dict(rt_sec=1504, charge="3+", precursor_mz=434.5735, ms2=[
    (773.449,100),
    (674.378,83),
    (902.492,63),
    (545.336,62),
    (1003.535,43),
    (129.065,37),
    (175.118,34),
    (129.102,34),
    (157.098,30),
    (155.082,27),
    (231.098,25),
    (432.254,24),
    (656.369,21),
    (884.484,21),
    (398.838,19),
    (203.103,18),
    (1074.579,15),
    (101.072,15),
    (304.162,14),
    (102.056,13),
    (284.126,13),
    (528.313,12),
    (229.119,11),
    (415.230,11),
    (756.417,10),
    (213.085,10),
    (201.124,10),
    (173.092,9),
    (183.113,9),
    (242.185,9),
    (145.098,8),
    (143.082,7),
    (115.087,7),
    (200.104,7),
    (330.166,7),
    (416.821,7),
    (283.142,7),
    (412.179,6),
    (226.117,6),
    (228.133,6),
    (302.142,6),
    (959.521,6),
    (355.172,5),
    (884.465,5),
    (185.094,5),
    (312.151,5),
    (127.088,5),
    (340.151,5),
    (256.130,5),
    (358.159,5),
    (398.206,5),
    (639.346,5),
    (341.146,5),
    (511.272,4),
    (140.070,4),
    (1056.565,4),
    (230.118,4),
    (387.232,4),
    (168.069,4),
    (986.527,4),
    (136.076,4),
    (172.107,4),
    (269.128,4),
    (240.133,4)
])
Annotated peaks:
y1: 175.118
y2: 304.162
y3: 432.254
y4: 545.336
y5: 674.378
y6: 773.449
y6++: 387.232
y7: 902.492
y8: 1003.535
y9: 1074.579
b2: 157.098
b3: 228.133
y3-NH3: 415.230
y4-NH3: 528.313
y5-H2O: 656.369
y6-NH3: 756.417
y7-H2O: 884.484
y8-NH3: 986.527
y9-H2O: 1056.565
a2: 129.102
int(GA-CO): 101.072
int(AA-CO): 115.087
int(GA): 129.065
int(AA): 143.082
int(AT-CO): 145.098
int(AT-H2O): 155.082
int(AT): 173.092
int(GAA): 200.104
int(EV-CO): 201.124
int(TE-CO): 203.103
int(TE-H2O): 213.085
int(EV): 229.119
int(TE): 231.098
int(LK): 242.185
int(TEV-H2O): 312.151
int(TEV): 330.166
int(EVE-H2O): 340.151
int(EVE): 358.159
immonium E: 102.056
ID: VGAATEVELKER [very high]
PTMs: none
Formula: C55H96N16O20
Monoisotopic mass: 1300.6987 Da
Error: -0.0 ppm
Bonds covered: 10 of 11
Protein's organism: Corynebacterium glutamicum
Order not shown by the fragments: V1-G2

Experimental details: Sample species: Corynebacterium glutamicum ATCC 13032. Digestion: trypsin. Data were collected on TripleTOF 6600.